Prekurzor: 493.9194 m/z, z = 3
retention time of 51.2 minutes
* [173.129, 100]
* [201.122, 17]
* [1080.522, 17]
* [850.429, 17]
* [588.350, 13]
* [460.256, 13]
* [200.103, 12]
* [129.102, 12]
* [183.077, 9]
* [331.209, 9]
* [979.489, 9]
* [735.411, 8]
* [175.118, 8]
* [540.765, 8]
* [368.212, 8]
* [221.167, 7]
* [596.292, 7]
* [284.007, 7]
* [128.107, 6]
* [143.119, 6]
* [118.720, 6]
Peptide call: SLAQTEDFKEGVR
Assignment confidence: 0.99
Formula: C63H102N18O23 | Theoretical neutral mass: 1478.7365 Da | Error: -0.1 ppm | Intensity explained: 82% | Bonds covered: 9 of 12 | Protein: Trans-2-decenoyl-[acyl-carrier-protein] isomerase (fabM, Q8DR19) | Location: 236-248 | Species: Streptococcus pneumoniae | Observed mass: 1478.736 Da | Order not fixed by the main ion series: S1-L2, A3-Q4, G11-V12
Ion assignments: 173.13 a(2) | 175.12 y(1) | 200.10 int AQ | 201.12 b(2) | 331.21 y(3) | 368.21 y(6)++ | 460.26 y(4) | 540.77 y(9)++ | 588.35 y(5) | 596.29 y(10)-NH3++ | 735.41 y(6) | 850.43 y(7) | 979.49 y(8) | 1080.52 y(9)

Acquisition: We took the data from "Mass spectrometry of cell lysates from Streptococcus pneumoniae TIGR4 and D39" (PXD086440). The study's record names Streptococcus pneumoniae TIGR4 and Streptococcus pneumoniae D39. Digest: trypsin. Measured on Q Exactive HF (HCD).